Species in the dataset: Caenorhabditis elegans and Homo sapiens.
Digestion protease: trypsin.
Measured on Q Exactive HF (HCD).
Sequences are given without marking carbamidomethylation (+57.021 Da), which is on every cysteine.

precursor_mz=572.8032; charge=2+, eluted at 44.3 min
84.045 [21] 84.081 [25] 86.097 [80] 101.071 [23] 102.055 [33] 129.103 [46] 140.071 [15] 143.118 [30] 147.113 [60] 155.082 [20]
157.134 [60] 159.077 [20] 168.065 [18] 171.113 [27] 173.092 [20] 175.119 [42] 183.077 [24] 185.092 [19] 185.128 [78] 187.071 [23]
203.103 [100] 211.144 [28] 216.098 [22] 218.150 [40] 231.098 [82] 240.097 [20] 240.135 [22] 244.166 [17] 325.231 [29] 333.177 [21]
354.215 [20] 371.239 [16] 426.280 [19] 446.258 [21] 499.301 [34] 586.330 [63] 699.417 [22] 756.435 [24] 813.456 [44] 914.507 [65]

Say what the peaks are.
84.045 imm. E-H2O, 86.097 imm. L/I, 102.055 imm. E, 143.118 internal GL-CO, 159.077 internal TG, 171.113 internal GL, 175.119 y1+, 203.103 a2+, 216.098 internal TGG, 231.098 b2+, 354.215 y3-NH3+, 371.239 y3+, 499.301 y5+, 586.330 y6+, 699.417 y7+, 756.435 y8+, 813.456 y9+, 914.507 y10+

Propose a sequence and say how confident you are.
TETGGLSGAPVR
Confidence in the match: secure, 99%
Also possible: none close

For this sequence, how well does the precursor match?
A theoretical m/z of 572.8015 puts the error at +3.0 ppm.

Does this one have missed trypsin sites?
None were missed.

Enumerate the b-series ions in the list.
b2.